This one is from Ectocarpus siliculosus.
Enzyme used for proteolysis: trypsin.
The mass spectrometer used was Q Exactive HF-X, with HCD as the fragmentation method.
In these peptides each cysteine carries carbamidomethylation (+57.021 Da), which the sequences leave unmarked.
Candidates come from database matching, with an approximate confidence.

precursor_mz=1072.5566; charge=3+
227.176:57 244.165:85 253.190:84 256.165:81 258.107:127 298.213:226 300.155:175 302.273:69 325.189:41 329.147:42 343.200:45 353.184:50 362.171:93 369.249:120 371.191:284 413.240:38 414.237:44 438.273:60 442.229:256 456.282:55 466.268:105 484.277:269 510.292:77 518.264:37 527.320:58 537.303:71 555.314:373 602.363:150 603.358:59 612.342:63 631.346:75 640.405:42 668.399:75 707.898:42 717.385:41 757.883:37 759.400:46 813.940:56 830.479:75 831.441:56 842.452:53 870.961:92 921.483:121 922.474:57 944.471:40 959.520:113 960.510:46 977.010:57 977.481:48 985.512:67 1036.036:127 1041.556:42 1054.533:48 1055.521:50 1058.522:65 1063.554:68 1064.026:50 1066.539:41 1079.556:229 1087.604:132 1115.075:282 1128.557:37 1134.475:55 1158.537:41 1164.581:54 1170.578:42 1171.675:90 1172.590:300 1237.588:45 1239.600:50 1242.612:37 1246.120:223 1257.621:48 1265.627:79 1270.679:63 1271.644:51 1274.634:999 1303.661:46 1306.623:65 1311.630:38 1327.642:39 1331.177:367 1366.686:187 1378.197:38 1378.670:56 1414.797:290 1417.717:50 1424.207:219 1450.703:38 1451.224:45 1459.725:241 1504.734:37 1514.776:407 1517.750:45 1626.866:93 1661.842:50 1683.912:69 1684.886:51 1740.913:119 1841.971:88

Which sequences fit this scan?
1. LAIADALGFDASTQTGGPDGSVVLELDREVAK: very high

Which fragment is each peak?
602.363 = y5; 717.385 = y6; 830.479 = y7; 959.520 = y8; 1171.675 = y10; 1414.797 = y13; 707.898 = y13++; 1626.866 = y15; 813.940 = y15++; 1683.912 = y16; 842.452 = y16++; 1740.913 = y17; 870.961 = y17++; 1841.971 = y18; 921.483 = y18++; 985.512 = y19++; 1036.036 = y20++; 1079.556 = y21++; 1115.075 = y22++; 1172.590 = y23++; 1246.120 = y24++; 1274.634 = y25++; 1331.177 = y26++; 1366.686 = y27++; 1424.207 = y28++; 1459.725 = y29++; 298.213 = b3; 369.249 = b4; 484.277 = b5; 555.314 = b6; 668.399 = b7; 977.010 = y19-NH3++; 1265.627 = y25-H2O++; 1450.703 = y29-H2O++; 1451.224 = y29-NH3++; 466.268 = b5-H2O; 537.303 = b6-H2O; 456.282 = a5; 527.320 = a6; 640.405 = a7; 1066.539 = parent-H2O+++; 256.165 = internal-AIA; 258.107 = internal-ADA; 300.155 = internal-IAD; 343.200 = internal-GSVV; 371.191 = internal-AIAD

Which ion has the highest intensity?
The annotation at m/z 1274.634 is y25++, which stands for the last 25 residues (GFDASTQTGGPDGSVVLELDREVAK), charge 2+.

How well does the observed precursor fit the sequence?
m/z calculated: 1072.5525. Resulting error: +3.8 ppm.

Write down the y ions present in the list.
y5, y6, y7, y8, y10, y13, y15, y16, y17, y18, y19, y20, y21, y22, y23, y24, y25, y26, y27, y28 and y29.

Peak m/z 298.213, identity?
m/z 298.213 is due to b3, that is, the first 3 residues (LAI), charge 1+.